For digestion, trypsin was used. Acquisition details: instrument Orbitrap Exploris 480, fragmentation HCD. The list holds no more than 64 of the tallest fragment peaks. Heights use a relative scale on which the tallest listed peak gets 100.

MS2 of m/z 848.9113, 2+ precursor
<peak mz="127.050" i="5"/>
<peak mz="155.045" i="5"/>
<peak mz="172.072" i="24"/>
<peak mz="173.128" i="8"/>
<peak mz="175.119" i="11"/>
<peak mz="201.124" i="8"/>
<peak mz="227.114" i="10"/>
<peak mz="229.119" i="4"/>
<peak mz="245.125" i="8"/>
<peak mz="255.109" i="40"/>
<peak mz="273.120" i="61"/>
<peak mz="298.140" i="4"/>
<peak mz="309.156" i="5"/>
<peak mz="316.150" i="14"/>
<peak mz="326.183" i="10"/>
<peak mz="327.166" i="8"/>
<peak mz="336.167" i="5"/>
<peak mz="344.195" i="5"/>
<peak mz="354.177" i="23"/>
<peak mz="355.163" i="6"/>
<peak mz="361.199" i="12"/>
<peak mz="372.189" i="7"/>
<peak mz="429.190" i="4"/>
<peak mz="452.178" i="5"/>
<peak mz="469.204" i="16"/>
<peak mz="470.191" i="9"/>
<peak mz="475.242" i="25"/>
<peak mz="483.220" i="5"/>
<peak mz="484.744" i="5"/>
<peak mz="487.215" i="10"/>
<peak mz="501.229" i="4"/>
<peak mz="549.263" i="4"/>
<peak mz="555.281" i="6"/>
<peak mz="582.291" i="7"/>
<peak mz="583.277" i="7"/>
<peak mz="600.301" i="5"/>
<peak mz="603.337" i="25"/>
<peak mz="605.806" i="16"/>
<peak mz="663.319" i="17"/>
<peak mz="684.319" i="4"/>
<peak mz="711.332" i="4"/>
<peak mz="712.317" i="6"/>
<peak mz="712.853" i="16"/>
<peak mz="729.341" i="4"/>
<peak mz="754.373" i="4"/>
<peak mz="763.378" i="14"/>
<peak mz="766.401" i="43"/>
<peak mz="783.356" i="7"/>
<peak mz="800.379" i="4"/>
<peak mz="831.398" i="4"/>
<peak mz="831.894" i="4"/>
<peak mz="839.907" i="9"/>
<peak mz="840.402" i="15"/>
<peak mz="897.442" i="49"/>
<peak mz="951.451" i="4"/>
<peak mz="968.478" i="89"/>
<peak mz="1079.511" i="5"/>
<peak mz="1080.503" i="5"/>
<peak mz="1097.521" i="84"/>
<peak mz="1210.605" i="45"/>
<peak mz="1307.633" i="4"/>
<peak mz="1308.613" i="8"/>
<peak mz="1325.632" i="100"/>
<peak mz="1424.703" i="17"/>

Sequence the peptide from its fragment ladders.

The precursor sits at m/z 848.9113 with charge 2+, so the neutral mass is 1695.808 Da.

y ions, from the C-terminus, starting at water plus a proton (19.018):
y1 175.119: +156.101 = R
y2 361.199: +186.080 = W
y3 475.242: +114.043 = N
y4 603.337: +128.095 = K
y5 766.401: +163.064 = Y
y6 897.442: +131.041 = M
y7 968.478: +71.036 = A
y8 1097.521: +129.043 = E
y9 1210.605: +113.084 = L/I
y10 1325.632: +115.027 = D
y11 1424.703: +99.071 = V
From: last y ion; to: whole peptide (MH+); difference: 272.11 = a gap, left open

b ladder from the N-terminus, baseline proton = 1.007:
b2 172.072: +171.065 = possibly G + N
b3 273.120: +101.048 = T
b4 372.189: +99.069 = V
b5 487.215: +115.026 = D
b6 600.301: +113.086 = L/I
b7 729.341: +129.040 = E
b8 800.379: +71.038 = A

From these steps alone: [gap 171.065]TVDLEAMYKNWR. L = Leu or Ile.

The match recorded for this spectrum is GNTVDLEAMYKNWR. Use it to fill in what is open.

The gap of 171.065 is GN, calculated 171.064.
Calculated mass 1695.804 Da; observed 1695.808 Da.

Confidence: very strong
Explained peaks: 155.045 = b2-NH3, 172.072 = b2, 173.128 = int TV-CO, 175.119 = y1, 201.124 = int TV, 229.119 = int DL, 245.125 = a3, 255.109 = b3-H2O, 273.120 = b3, 298.140 = int TVD-H2O, 316.150 = int TVD, 344.195 = a4, 354.177 = b4-H2O, 355.163 = b4-NH3, 361.199 = y2, 372.189 = b4, 469.204 = b5-H2O, 470.191 = b5-NH3, 475.242 = y3, 484.744 = y7(2+), 487.215 = b5, 549.263 = y8(2+), 582.291 = b6-H2O, 583.277 = b6-NH3, 600.301 = b6, 603.337 = y4, 605.806 = y9(2+), 663.319 = y10(2+), 711.332 = b7-H2O, 712.317 = b7-NH3, 712.853 = y11(2+), 729.341 = b7, 754.373 = y12-H2O(2+), 763.378 = y12(2+), 766.401 = y5, 783.356 = b8-NH3, 800.379 = b8, 839.907 = precursor-H2O(2+), 840.402 = precursor-NH3(2+), 897.442 = y6, 951.451 = y7-NH3, 968.478 = y7, 1079.511 = y8-H2O, 1080.503 = y8-NH3, 1097.521 = y8, 1210.605 = y9, 1307.633 = y10-H2O, 1308.613 = y10-NH3, 1325.632 = y10, 1424.703 = y11